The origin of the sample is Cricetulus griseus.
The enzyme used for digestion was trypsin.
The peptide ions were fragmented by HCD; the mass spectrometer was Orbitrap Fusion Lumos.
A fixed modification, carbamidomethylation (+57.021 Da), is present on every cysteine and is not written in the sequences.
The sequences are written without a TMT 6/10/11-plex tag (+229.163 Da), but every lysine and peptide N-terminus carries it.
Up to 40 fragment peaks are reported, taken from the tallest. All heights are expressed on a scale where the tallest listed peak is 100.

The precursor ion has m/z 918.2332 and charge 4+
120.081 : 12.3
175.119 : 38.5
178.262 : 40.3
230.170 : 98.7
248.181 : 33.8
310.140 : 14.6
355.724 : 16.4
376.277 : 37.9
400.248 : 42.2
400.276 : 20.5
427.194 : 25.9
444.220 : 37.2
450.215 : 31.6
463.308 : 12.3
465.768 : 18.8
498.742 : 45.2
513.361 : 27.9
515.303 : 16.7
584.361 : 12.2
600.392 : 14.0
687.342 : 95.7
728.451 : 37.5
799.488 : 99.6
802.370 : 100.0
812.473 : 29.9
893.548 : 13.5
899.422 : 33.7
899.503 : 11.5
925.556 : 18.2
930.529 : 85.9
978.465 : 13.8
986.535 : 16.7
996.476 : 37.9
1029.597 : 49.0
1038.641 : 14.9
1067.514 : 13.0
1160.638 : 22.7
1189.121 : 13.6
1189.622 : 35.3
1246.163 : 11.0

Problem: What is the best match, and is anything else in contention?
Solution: GILSQAMVMCASSPEKVEILAPPN[+0.9840]GSVPGDR
Chance of being right: 0.98

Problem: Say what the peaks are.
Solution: 175.12 y1, 230.17 intact tag, 310.14 internal PPN[+0.9840], 400.28 b2, 427.19 y4-17, 444.22 y4, 450.22 y9(2+), 498.74 y10(2+), 513.36 b3, 584.36 internal PEK, 600.39 b4, 687.34 y7, 728.45 b5, 799.49 b6, 802.37 y8, 812.47 internal PEKVE, 899.42 y9, 925.56 internal PEKVEI, 930.53 b7, 978.47 y10-18, 996.48 y10, 1029.60 b8, 1067.51 y11, 1160.64 b9, 1189.12 b18(2+), 1189.62 b18(2+) M+1

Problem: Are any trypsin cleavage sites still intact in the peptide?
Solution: Cleavage was missed after K16, for a total of 1.

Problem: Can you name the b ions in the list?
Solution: b2, b3, b4, b5, b6, b7, b8, b9 and b18.